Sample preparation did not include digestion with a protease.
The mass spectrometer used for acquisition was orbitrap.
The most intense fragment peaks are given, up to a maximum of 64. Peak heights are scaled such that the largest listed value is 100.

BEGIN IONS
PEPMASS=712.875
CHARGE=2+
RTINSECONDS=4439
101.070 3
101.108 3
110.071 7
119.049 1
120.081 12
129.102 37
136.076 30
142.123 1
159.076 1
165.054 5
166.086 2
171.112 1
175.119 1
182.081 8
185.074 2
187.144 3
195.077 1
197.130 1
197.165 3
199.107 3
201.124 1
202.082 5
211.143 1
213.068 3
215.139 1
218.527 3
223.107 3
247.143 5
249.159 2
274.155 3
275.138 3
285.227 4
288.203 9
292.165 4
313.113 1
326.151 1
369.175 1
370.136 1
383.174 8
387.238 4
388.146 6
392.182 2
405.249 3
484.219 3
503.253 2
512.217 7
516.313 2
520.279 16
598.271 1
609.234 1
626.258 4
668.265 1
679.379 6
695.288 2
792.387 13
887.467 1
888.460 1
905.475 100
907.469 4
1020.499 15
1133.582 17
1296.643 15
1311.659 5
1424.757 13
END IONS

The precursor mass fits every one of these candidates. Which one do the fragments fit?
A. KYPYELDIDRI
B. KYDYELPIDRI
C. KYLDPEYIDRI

C, namely KYLDPEYIDRI. How many b and y ions match? 5 for A, 5 for B and 10 for C.

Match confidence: 0.99
Matched peaks: 288.203 y2, 516.313 y4, 679.379 y5, 905.475 y7, 1020.499 y8, 1133.582 y9, 1296.643 y10, 292.165 b2, 405.249 b3, 520.279 b4, 887.467 y7-H2O, 274.155 b2-H2O, 275.138 b2-NH3, 387.238 b3-H2O, 503.253 b4-NH3, 101.108 a1, 392.182 int. YLD, 136.076 imm(Y)